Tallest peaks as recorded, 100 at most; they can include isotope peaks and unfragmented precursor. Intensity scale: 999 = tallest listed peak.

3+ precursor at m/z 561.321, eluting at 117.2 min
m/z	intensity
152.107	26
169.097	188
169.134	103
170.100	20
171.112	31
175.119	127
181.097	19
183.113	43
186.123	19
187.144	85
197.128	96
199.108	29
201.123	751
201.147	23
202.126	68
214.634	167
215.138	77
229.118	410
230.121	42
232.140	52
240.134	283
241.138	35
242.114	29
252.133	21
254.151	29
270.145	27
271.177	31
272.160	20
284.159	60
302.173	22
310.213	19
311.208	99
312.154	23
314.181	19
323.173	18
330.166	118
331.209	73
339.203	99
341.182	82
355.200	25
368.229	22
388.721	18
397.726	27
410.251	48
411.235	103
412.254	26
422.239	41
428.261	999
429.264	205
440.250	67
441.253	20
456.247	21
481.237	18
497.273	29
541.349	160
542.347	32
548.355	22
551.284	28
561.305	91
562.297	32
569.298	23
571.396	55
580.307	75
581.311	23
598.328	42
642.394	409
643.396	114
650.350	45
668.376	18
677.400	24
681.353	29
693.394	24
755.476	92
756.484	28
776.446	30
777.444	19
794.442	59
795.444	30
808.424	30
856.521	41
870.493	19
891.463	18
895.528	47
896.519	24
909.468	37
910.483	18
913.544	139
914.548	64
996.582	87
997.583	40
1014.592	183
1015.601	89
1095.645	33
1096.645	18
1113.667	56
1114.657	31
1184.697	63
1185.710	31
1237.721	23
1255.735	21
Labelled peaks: y(1)+ 175.119, y(2)+ 232.140, y(3)+ 331.209, y(4)+ 428.261, y(4)++ 214.634, y(5)+ 541.349, y(5)++ 271.177, y(6)+ 642.394, y(7)+ 755.476, y(8)+ 856.521, y(9)+ 913.544, y(10)+ 1014.592, y(11)+ 1113.667, y(12)+ 1184.697, y(13)+ 1255.735, b(2)+ 229.118, b(3)+ 330.166, b(6)+ 569.298, y(3)-NH3+ 314.181, y(4)-H2O+ 410.251, y(4)-NH3+ 411.235, y(9)-H2O+ 895.528, y(9)-NH3+ 896.519, y(10)-H2O+ 996.582, y(11)-H2O+ 1095.645, y(13)-H2O+ 1237.721, b(3)-H2O+ 312.154, b(6)-H2O+ 551.284, b(7)-H2O+ 650.350, b(9)-H2O+ 808.424, b(10)-H2O+ 909.468, a(2)+ 201.123, a(3)+ 302.173, internal PA 169.097, internal PV-CO 169.134, internal AV 171.112, internal TP-H2O 181.097, internal LT-CO 187.144, internal PV 197.128, internal TP 199.108, internal LT 215.138, internal PAA 240.134, internal TPA-H2O 252.133, internal PVG 254.151, internal TPA 270.145, internal AVT 272.160, internal IPV 310.213, internal PAAV 339.203, internal TPAA 341.182, internal PAAVT 440.250, internal PAAVTG 497.273, internal PA 13C 170.100, a(2)+ 13C 202.126, b(2)+ 13C 230.121, internal PAA 13C 241.138, y(4)+ 13C 429.264, internal PAAVT 13C 441.253, y(5)+ 13C 542.347, y(6)+ 13C 643.396, y(7)+ 13C 756.484, y(9)+ 13C 914.548, y(10)-H2O+ 13C 997.583, y(10)+ 13C 1015.601, y(11)-H2O+ 13C 1096.645, y(12)+ 13C 1185.710
Peptide matches:
1) DLTPAAVTGTLTIPVGR (99%)
PTMs: none
Molecular formula: C74H128N20O24
Explained intensity: 85%
Cleavages seen: 15 of 16
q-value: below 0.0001
Source protein: Aspartate-semialdehyde dehydrogenase (asd, Q1LKH8)
Protein's organism: Cupriavidus metallidurans
Neutral mass: 1680.941 Da
Residues whose order the peaks leave open: D1-L2

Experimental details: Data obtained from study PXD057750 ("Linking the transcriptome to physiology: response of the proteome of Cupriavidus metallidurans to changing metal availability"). Taxon: Cupriavidus metallidurans CH34. Sample conditions: medium: Tris-buffered mineral salt medium with sodium gluconate. Digestion protease: trypsin. Run on Orbitrap Exploris 480, fragmented with HCD.